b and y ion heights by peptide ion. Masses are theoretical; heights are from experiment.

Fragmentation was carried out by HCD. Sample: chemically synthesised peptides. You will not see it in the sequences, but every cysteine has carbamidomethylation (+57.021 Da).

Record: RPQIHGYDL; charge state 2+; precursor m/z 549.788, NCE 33
132.102 / 40 = y1
247.129 / 170 = y2
254.161 / 40 = b2
316.685 / 390 = b5²⁺
345.196 / 749 = b6²⁺
382.220 / 60 = b3
410.192 / 20 = y3
426.727 / 140 = b7²⁺
484.241 / 999 = b8²⁺
495.304 / 290 = b4
604.273 / 80 = y5
632.363 / 350 = b5
689.384 / 240 = b6
852.448 / 50 = b7
942.468 / 10 = y8
967.474 / 70 = b8

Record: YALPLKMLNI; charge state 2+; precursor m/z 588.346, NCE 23
132.102 / 40 = y1
235.108 / 539 = b2
246.145 / 80 = y2
348.192 / 240 = b3
414.754 / 240 = y7²⁺
471.296 / 240 = y8²⁺
522.799 / 40 = b9²⁺
618.364 / 30 = y5
731.448 / 30 = y6
817.464 / 10 = b7
828.501 / 999 = y7
930.548 / 120 = b8
941.585 / 130 = y8
1012.622 / 30 = y9
1044.591 / 80 = b9

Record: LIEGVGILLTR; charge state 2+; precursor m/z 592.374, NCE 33
175.119 / 20 = y1
227.175 / 240 = b2
276.167 / 40 = y2
356.218 / 30 = b3
389.251 / 70 = y3
413.239 / 30 = b4
502.335 / 120 = y4
569.329 / 30 = b6
615.419 / 60 = y5
672.440 / 490 = y6
771.509 / 80 = y7
828.530 / 450 = y8
957.573 / 999 = y9
1070.657 / 30 = y10

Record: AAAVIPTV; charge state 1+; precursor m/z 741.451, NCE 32
143.081 / 40 = b2
214.119 / 470 = b3
219.134 / 100 = y2
313.187 / 999 = b4
316.187 / 759 = y3
426.271 / 100 = b5
429.271 / 110 = y4

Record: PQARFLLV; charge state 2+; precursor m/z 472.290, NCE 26
118.086 / 380 = y1
226.119 / 320 = b2
231.170 / 270 = y2
357.208 / 869 = b6²⁺
413.750 / 999 = b7²⁺
453.257 / 50 = b4
600.325 / 80 = b5
647.424 / 60 = y5
713.409 / 889 = b6
718.461 / 709 = y6
826.493 / 559 = b7
846.520 / 529 = y7

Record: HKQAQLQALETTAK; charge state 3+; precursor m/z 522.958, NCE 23
147.113 / 69 = y1
218.150 / 55 = y2
266.161 / 28 = b2
297.161 / 83 = b5²⁺
319.198 / 28 = y3
331.690 / 55 = y6²⁺
353.703 / 375 = b6²⁺
367.208 / 28 = y7²⁺
394.220 / 28 = b3
417.733 / 500 = b7²⁺
420.245 / 139 = y4
431.237 / 111 = y8²⁺
453.251 / 375 = b8²⁺
465.257 / 42 = b4
487.779 / 139 = y9²⁺
509.793 / 166 = b9²⁺
549.288 / 305 = y5
551.809 / 14 = y10²⁺
574.315 / 139 = b10²⁺
587.327 / 14 = y11²⁺
593.315 / 153 = b5
624.838 / 28 = b11²⁺
651.357 / 28 = y12²⁺
662.372 / 513 = y6
675.362 / 28 = b12²⁺
706.399 / 139 = b6
710.881 / 55 = b13²⁺
715.404 / 97 = y13²⁺
733.409 / 999 = y7
834.458 / 42 = b7
861.468 / 444 = y8
905.495 / 28 = b8
974.552 / 139 = y9

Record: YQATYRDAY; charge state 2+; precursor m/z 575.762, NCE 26
182.081 / 60 = y1
292.129 / 470 = b2
363.166 / 90 = b3
449.706 / 10 = b7²⁺
464.214 / 10 = b4
485.225 / 130 = b8²⁺
494.230 / 30 = y8²⁺
524.246 / 30 = y4
687.310 / 90 = y5
788.357 / 230 = y6
859.394 / 999 = y7
898.405 / 10 = b7
969.442 / 40 = b8
987.453 / 50 = y8

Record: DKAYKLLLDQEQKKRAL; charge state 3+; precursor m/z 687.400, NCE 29
132.102 / 363 = y1
244.129 / 363 = b2
315.166 / 363 = b3
359.240 / 182 = y3
478.230 / 182 = b4
487.335 / 272 = y4
500.799 / 454 = y8²⁺
558.312 / 182 = y9²⁺
614.854 / 272 = y10²⁺
659.356 / 91 = b11²⁺
671.396 / 454 = y11²⁺
719.409 / 182 = b6
727.938 / 726 = y12²⁺
743.489 / 272 = y6
791.986 / 636 = y13²⁺
872.531 / 182 = y7
873.517 / 818 = y14²⁺
909.036 / 999 = y15²⁺
1000.590 / 182 = y8
1060.604 / 91 = b9
1115.617 / 182 = y9

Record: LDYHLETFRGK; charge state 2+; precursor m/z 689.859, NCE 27
204.134 / 20 = y2
229.118 / 40 = b2
360.235 / 20 = y3
494.272 / 370 = y8²⁺
507.304 / 50 = y4
529.241 / 220 = b4
575.804 / 999 = y9²⁺
588.296 / 70 = b9²⁺
608.352 / 150 = y5
616.807 / 40 = b10²⁺
633.317 / 150 = y10²⁺
642.325 / 170 = b5
737.394 / 390 = y6
771.367 / 70 = b6
850.478 / 450 = y7
872.415 / 20 = b7
987.537 / 90 = y8
1150.600 / 20 = y9
1175.584 / 20 = b9

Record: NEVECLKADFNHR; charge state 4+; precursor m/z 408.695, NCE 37
156.593 / 170 = y2²⁺
175.119 / 699 = y1
213.614 / 30 = y3²⁺
287.148 / 220 = y4²⁺
312.178 / 490 = y2
343.161 / 20 = b3
344.662 / 130 = y5²⁺
380.180 / 160 = y6²⁺
387.526 / 60 = y9³⁺
426.221 / 509 = y3
444.228 / 350 = y7²⁺
500.770 / 120 = y8²⁺
573.289 / 709 = y4
580.785 / 150 = y9²⁺
645.306 / 70 = y10²⁺
688.316 / 529 = y5
759.353 / 999 = y6
887.448 / 370 = y7
1000.532 / 100 = y8

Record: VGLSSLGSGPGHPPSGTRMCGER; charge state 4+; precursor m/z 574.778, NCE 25
157.097 / 70 = b2
175.119 / 10 = y1
270.181 / 100 = b3
357.213 / 70 = b4
416.526 / 70 = y11³⁺
444.245 / 40 = b5
481.219 / 20 = y13³⁺
513.570 / 30 = y14³⁺
532.577 / 80 = y15³⁺
557.329 / 20 = b6
561.588 / 80 = y16³⁺
575.758 / 20 = y10²⁺
580.595 / 849 = y17³⁺
618.290 / 320 = y18³⁺
624.285 / 290 = y11²⁺
647.300 / 569 = y19³⁺
664.984 / 20 = b21³⁺
676.311 / 999 = y20³⁺
701.383 / 10 = b8
714.006 / 210 = y21³⁺
733.013 / 599 = y22³⁺
769.851 / 60 = y14²⁺
798.362 / 60 = y15²⁺
841.878 / 40 = y16²⁺
870.389 / 110 = y17²⁺
1049.537 / 20 = b12

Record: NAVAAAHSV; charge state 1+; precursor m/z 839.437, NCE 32
186.087 / 100 = b2
285.156 / 250 = b3
342.177 / 999 = y3
356.193 / 210 = b4
413.214 / 290 = y4
427.230 / 360 = b5
484.251 / 220 = y5
498.267 / 290 = b6
555.289 / 280 = y6
635.326 / 460 = b7
654.357 / 90 = y7
722.358 / 260 = b8
725.394 / 30 = y8

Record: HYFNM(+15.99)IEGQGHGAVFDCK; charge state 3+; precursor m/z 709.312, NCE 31
147.113 / 150 = y1
301.130 / 420 = b2
307.143 / 509 = y2
355.142 / 40 = b5²⁺
422.170 / 90 = y3
569.239 / 100 = y4
588.267 / 100 = y11²⁺
597.256 / 40 = b10²⁺
668.307 / 60 = y5
709.330 / 999 = y13²⁺
729.815 / 70 = b13²⁺
779.349 / 50 = b14²⁺
796.366 / 200 = y7
822.360 / 50 = b6
910.396 / 50 = b16²⁺
913.403 / 90 = y16²⁺
990.446 / 100 = y9
1175.526 / 120 = y11
1193.504 / 60 = b10
1304.569 / 50 = y12